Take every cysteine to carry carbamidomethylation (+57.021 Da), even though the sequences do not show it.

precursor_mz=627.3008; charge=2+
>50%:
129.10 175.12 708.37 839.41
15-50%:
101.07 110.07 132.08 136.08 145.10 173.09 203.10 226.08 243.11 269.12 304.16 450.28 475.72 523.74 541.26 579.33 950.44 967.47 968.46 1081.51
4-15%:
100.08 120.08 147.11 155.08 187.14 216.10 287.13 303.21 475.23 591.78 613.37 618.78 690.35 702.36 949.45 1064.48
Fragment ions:
ion	m/z
y1	175.12
y2	303.21
y3	450.28
y4	579.33
y5	708.37
y6	839.41
y7	967.47
y8	1081.51
y8++	541.26
y9++	591.78
b2	173.09
b3	287.13
y5-H2O	690.35
y7-H2O	949.45
y7-NH3	950.44
y7-H2O++	475.23
y7-NH3++	475.72
y8-NH3	1064.48
b2-H2O	155.08
b3-H2O	269.12
a2	145.10
precursor-NH3++	618.78
TN internal	216.10
NQ internal	243.11
immonium Q	101.07
immonium F	120.08
Peptide: ATNQMEEFKR
Posterior probability: 99%
Mods: none; Elemental formula: C52H84N16O18S; Residues whose order the peaks leave open: none

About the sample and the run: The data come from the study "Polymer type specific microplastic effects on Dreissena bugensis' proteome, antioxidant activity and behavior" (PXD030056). Source species: Dreissena rostriformis bugensis. The sample: material: digestive gland. Digestion enzyme: trypsin. The mass spectrometer used for acquisition was Q Exactive HF-X.